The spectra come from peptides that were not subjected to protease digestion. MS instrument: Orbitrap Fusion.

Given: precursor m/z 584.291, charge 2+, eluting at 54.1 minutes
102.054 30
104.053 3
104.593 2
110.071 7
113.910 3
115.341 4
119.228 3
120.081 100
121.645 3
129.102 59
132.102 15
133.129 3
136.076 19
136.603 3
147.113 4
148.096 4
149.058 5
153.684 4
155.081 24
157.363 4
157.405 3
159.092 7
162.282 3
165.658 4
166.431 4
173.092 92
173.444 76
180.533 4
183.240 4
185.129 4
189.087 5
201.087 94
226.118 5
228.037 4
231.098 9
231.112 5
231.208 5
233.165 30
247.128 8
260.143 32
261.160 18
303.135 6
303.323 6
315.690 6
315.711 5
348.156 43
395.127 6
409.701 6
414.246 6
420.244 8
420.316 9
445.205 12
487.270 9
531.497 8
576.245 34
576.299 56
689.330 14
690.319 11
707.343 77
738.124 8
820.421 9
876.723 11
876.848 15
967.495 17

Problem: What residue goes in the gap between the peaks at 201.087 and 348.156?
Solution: Spacing 147.069 -> phenylalanine (F), residue mass 147.068.

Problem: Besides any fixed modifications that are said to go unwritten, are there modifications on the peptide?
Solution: No modification to report.

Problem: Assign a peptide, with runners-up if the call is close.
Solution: AEFLMKNSDL
Probability correct: 99%

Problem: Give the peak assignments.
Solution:
- y1, 132.102
- y2, 247.128
- y5, 576.299
- y6, 707.343
- y7, 820.421
- y8, 967.495
- b2, 201.087
- b3, 348.156
- y6-H2O, 689.330
- y6-NH3, 690.319
- a2, 173.092
- internal FL-CO, 233.165
- internal MK, 260.143
- internal FL, 261.160
- internal KNSD, 445.205
- internal LMKN, 487.270
- imm(E), 102.054
- imm(M), 104.053
- imm(F), 120.081

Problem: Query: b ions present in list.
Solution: b2 and b3.

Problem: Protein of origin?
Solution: SHC SH2 domain-binding protein 1 (SHCBP1, Q8NEM2), residues 475 to 484.